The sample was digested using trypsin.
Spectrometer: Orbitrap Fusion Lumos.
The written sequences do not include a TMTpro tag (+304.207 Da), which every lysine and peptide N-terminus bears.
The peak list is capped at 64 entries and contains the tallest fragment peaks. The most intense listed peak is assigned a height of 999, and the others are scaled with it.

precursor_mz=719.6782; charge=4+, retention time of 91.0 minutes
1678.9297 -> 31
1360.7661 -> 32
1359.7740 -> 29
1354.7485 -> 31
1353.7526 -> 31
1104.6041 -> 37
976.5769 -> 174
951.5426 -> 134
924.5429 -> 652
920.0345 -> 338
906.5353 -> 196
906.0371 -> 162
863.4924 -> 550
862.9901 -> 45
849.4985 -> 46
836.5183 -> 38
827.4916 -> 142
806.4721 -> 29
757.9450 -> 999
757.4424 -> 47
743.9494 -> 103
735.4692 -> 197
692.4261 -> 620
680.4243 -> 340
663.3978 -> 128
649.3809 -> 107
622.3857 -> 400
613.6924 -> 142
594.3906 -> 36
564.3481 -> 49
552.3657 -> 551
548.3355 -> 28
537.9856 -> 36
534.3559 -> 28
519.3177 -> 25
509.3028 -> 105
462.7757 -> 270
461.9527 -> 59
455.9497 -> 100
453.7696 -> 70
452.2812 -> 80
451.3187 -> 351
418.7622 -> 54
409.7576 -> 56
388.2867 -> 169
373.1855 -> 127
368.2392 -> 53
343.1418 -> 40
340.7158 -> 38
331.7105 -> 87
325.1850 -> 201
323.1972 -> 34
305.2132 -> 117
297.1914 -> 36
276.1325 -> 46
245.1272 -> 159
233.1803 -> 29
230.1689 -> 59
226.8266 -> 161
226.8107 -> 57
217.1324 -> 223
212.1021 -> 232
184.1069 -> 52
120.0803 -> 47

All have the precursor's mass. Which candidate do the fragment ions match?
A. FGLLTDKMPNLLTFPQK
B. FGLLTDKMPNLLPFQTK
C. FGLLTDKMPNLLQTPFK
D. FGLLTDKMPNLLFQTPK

Candidate B.

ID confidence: confident, 99%
Fragment matches: 451.32 y1; 552.37 y2; 680.42 y3; 340.72 y3++; 827.49 y4; 924.54 y5; 462.78 y5++; 519.32 y6++; 452.28 b1; 509.30 b2; 622.39 b3; 735.47 b4; 836.52 b5; 951.54 b6; 692.43 b7++; 757.95 b8++; 806.47 b9++; 863.49 b10++; 920.03 b11++; 976.58 b12++; 534.36 y2-H2O; 663.40 y3-NH3; 331.71 y3-H2O++; 906.54 y5-H2O; 453.77 y5-H2O++; 594.39 a3; 184.11 internal PN-CO; 212.10 internal PN; 217.13 internal PF-CO; 245.13 internal PF; 276.13 internal FQ; 325.19 internal PNL; 343.14 internal MPN; 373.19 internal PFQ; 548.34 internal DK; 564.35 internal KM; 649.38 internal TDK; 120.08 imm. F; 305.21 tag ion